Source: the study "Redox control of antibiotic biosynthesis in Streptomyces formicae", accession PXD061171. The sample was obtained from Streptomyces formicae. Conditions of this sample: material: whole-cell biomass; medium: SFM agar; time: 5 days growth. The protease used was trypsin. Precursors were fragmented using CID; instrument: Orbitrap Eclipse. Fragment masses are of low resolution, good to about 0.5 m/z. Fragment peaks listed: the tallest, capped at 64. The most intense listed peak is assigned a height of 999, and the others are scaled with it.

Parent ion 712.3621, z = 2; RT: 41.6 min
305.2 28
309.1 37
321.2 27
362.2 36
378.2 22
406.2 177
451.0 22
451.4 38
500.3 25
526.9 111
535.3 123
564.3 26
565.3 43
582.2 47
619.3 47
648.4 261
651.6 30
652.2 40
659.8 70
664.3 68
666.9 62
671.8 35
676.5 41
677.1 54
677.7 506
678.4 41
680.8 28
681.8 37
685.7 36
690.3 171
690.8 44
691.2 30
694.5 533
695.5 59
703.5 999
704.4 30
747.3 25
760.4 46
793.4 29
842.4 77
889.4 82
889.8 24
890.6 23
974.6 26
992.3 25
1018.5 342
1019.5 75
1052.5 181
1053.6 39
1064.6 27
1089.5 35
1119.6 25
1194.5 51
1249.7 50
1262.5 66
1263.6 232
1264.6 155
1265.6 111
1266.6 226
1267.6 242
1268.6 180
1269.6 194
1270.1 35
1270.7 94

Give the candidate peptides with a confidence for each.
(tmtpro)-TPQEESLC(cam)R
Match confidence: 99%
Alternatives: none

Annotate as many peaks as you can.
535.3 = y4; 664.3 = y5; 793.4 = y6; 1018.5 = y8; 406.2 = b1; 760.4 = b4; 889.4 = b5; 1089.5 = b7; 1249.7 = b8; 378.2 = a1; 703.5 = prec-H2O^2+; 1019.5 = y8 isotope

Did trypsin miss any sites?
Count: 0.

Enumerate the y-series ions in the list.
y4, y5, y6 and y8.

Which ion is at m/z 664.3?
At m/z 664.3: y5, corresponding to the last 5 residues (ESLCR), charge 1+.